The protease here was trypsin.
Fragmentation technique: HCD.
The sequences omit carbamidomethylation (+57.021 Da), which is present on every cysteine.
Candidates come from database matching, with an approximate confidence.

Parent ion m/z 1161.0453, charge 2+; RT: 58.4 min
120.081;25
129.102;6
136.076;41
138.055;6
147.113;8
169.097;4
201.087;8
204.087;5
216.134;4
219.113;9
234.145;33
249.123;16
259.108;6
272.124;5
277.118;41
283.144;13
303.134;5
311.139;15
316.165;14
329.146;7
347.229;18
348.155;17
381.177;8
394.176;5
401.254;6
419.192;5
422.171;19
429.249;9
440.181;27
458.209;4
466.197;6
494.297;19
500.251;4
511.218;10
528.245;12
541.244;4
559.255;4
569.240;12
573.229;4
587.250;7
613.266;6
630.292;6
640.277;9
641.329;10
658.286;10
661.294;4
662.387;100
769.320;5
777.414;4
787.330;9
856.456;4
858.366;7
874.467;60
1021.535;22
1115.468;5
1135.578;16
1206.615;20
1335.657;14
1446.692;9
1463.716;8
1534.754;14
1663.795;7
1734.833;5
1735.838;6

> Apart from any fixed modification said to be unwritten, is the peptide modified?
None.

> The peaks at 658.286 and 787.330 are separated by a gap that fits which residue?
The two peaks differ by 129.044; this matches glutamate (E), residue mass 129.043.

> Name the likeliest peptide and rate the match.
EFYFAEAQEANFPDPAFISK [0.99]

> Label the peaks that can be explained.
662.387 -> y6, 874.467 -> y8, 136.076 -> imm(Y), 277.118 -> b2, 234.145 -> y2, 440.181 -> b3, 120.081 -> imm(F), 1021.535 -> y9, 1206.615 -> y11, 422.171 -> b3-H2O, 494.297 -> y4, 347.229 -> y3, 348.155 -> FAE internal, 1135.578 -> y10, 249.123 -> a2, 311.139 -> FY internal, 1534.754 -> y14, 1335.657 -> y12, 316.165 -> PAF internal, 283.144 -> FY-CO internal, 569.240 -> b4-H2O, 528.245 -> PDPAF internal, 511.218 -> YFAE internal, 658.286 -> b5, 641.329 -> PDPAFI internal, 640.277 -> b5-H2O, 429.249 -> PAFI internal, 219.113 -> FA internal, 787.330 -> b6, 1446.692 -> y13-NH3, 201.087 -> AE internal, 1463.716 -> y13, 147.113 -> y1, 381.177 -> PDPA internal, 858.366 -> b7, 1663.795 -> y15, 587.250 -> b4, 329.146 -> EAQ internal, 259.108 -> b2-H2O, 129.102 -> y1-H2O, 630.292 -> a5, 1735.838 -> y16 13C, 1734.833 -> y16, 769.320 -> b6-H2O, 1115.468 -> b9, 419.192 -> FAEA internal, 272.124 -> AEA internal, 777.414 -> y7, 169.097 -> PA internal, 458.209 -> FYF internal, 559.255 -> a4, 856.456 -> y8-H2O, 216.134 -> y2-H2O

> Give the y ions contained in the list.
y1, y2, y3, y4, y6, y7, y8, y9, y10, y11, y12, y13, y14, y15 and y16.

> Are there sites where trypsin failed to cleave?
No missed cleavages.

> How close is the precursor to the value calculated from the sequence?
Calculation gives m/z 1161.0417, hence an error of +3.1 ppm.